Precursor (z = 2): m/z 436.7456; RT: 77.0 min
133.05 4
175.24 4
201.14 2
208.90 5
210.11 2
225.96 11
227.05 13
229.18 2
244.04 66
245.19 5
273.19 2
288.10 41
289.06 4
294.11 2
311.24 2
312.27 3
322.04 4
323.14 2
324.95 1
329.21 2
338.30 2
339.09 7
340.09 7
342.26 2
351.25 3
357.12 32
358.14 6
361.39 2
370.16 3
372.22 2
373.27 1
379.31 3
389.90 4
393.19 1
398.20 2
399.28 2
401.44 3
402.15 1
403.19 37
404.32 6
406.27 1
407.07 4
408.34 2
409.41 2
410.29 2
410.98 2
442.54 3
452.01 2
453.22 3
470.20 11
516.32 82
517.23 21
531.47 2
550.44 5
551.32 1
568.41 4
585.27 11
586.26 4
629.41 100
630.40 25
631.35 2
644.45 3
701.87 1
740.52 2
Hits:
  DQLLDLR - 0.99
Formula: C37H65N11O13 | Theoretical neutral mass: 871.4763 Da | Precursor mass error: +0.4 ppm | Neutral mass: 871.477 Da
Ion assignments:
629.41  y5
516.32  y4
244.04  b2
288.10  y2
403.19  y3
357.12  b3
630.40  y5 isotope
517.23  y4 isotope
227.05  b2-NH3
585.27  b5
225.96  b2-H2O
470.20  b4
340.09  b3-NH3
339.09  b3-H2O
404.32  y3 isotope
358.14  b3 isotope
586.26  b5 isotope
453.22  b4-NH3
329.21  a3

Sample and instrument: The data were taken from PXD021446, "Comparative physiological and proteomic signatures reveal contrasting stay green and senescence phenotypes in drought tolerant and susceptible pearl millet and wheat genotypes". Species in the dataset: Triticum aestivum and [Pennisetum] glaucum subsp. monodii. Conditions of this sample: extract: total protein, SDS-PAGE pre-fractionated, in-gel tryptic digest. Digestion of the proteins employed trypsin. The instrument in this experiment was LTQ Orbitrap Elite; ions were fragmented by CID. Fragment m/z values are accurate only to about 0.5.